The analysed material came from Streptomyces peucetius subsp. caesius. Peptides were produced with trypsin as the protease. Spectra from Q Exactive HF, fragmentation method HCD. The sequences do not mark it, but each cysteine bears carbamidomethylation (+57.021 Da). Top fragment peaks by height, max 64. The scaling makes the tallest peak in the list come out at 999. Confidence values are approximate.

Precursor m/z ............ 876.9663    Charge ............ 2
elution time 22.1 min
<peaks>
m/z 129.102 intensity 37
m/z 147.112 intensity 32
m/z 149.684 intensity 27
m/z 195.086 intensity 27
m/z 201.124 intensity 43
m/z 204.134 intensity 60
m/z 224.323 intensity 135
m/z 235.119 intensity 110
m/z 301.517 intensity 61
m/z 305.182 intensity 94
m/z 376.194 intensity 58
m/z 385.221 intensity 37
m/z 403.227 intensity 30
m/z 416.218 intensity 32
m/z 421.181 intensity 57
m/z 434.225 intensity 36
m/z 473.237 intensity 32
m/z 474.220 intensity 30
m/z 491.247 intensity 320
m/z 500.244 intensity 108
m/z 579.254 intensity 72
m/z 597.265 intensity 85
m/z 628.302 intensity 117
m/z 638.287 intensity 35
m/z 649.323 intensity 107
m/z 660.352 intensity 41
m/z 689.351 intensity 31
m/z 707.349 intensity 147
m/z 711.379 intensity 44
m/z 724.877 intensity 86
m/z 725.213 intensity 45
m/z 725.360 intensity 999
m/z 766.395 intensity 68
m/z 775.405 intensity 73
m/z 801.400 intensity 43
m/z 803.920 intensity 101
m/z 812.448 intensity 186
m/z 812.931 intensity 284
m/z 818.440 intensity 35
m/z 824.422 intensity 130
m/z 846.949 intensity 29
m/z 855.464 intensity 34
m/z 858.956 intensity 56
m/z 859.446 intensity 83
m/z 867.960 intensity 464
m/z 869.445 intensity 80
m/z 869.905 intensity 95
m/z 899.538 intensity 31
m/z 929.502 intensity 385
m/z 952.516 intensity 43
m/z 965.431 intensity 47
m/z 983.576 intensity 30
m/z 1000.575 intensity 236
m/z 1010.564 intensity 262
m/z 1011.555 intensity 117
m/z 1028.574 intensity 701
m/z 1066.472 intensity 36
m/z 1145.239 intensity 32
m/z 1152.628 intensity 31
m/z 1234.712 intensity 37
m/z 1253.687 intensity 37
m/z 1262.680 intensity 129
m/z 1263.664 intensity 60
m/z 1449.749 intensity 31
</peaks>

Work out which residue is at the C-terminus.
Lysine, K.

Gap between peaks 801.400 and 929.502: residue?
Taking the difference yields 128.102, in agreement with lysine (K), residue mass 128.095.

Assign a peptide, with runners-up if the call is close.
EVRDTSLKVPHGETGK, probability 0.99

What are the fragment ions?
147.112 y1, 204.134 y2, 305.182 y3, 434.225 y4, 491.247 y5, 628.302 y6, 725.360 y7, 824.422 y8, 952.516 y9, 1152.628 y11, 1253.687 y12, 812.448 y15++, 385.221 b3, 500.244 b4, 801.400 b7, 929.502 b8, 1028.574 b9, 1262.680 b11, 660.352 b12++, 724.877 b13++, 775.405 b14++, 803.920 b15++, 129.102 y1-H2O, 416.218 y4-H2O, 473.237 y5-H2O, 474.220 y5-NH3, 707.349 y7-H2O, 1010.564 b9-H2O, 1011.555 b9-NH3, 766.395 b14-H2O++, 201.124 a2, 1000.575 a9, 867.960 precursor-H2O++, 195.086 HG internal, 235.119 PH internal, 421.181 PHGE internal, 579.254 PHGETG internal